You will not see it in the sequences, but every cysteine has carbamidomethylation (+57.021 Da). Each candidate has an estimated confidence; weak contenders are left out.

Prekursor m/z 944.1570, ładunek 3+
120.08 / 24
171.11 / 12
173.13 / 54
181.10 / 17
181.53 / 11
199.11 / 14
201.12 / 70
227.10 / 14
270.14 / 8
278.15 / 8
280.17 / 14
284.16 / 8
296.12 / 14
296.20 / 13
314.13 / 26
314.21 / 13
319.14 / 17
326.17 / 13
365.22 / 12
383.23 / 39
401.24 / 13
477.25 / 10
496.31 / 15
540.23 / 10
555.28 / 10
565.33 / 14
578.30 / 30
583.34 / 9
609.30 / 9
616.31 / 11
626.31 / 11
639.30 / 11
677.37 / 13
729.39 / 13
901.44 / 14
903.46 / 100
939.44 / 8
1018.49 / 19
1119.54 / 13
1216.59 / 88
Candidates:
  TVISLSIGDPTVFGNLPTDPEVTQAMK (prob. 0.90)
Mods: none
Molecular formula: C125H204N30O42S
Calculated monoisotopic mass: 2829.4470 Da
Precursor mass error: +0.8 ppm
Intensity explained: 87%
Neutral mass: 2829.449 Da
Residues whose order the peaks leave open: T1-V2, L5-L16, P20-E21, Q24-A25, M26-K27
Peak labels: F immonium (120.08), int. IG (171.11), a2 (173.13), int. PT-H2O (181.10), int. PT (199.11), b2 (201.12), int. PE (227.10), y2 (278.15), int. DPT-H2O (296.12), b3-H2O (296.20), int. DPT (314.13), b3 (314.21), int. FGN (319.14), int. PEV (326.17), b4-H2O (383.23), b4 (401.24), y4 (477.25), b5-H2O (496.31), int. PTDPE (540.23), int. PEVTQ (555.28), y5 (578.30), b6-H2O (583.34), int. PTVFGN (616.31), int. PEVTQA (626.31), int. PTDPEV (639.30), y6 (677.37), y8 (903.46), y9 (1018.49), y10 (1119.54), y11 (1216.59)

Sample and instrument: Derived from Mus musculus. Sample details: material: liver extracellular matrix scaffold; genotype: wild type (Mfap2+/+ littermate); treatment: carbon tetrachloride (CCl4) injection; time: 8 weeks of CCl4; extract: decellularized insoluble matrix, in-solution digest. Enzyme used for proteolysis: trypsin. The instrument in this experiment was LTQ Orbitrap Elite; ions were fragmented by HCD.